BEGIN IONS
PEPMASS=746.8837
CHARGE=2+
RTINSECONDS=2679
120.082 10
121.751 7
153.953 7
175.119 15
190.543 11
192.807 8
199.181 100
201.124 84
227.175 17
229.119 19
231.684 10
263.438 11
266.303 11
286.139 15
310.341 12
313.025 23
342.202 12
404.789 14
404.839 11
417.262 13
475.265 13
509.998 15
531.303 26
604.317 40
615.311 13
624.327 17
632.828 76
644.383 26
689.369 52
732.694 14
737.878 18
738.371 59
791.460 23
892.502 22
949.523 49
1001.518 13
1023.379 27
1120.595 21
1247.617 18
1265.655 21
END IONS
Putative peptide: DLGSGNGTFLNNKR (confidence 0.99)
Modifications: none | Elemental formula: C62H101N21O22 | Bonds covered: 11 of 13 | From protein: Smad nuclear-interacting protein 1 (SNIP1, Q8TAD8) | Protein positions: 330-343
Annotation: a(2) 201.124; y(12)++ 632.828; precursor-NH3++ 738.371; y(13)++ 689.369; y(8) 949.523; y(11)++ 604.317; y(4) 531.303; y(5) 644.383; y(6) 791.460; y(7) 892.502; y(10) 1120.595; b(2) 229.119; precursor-H2O++ 737.878; y(12)-NH3 1247.617; y(1) 175.119; b(3) 286.139; y(8)++ 475.265; y(3) 417.262; immonium F 120.082

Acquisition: The sample material stems from Homo sapiens. Spectra were acquired by HCD fragmentation.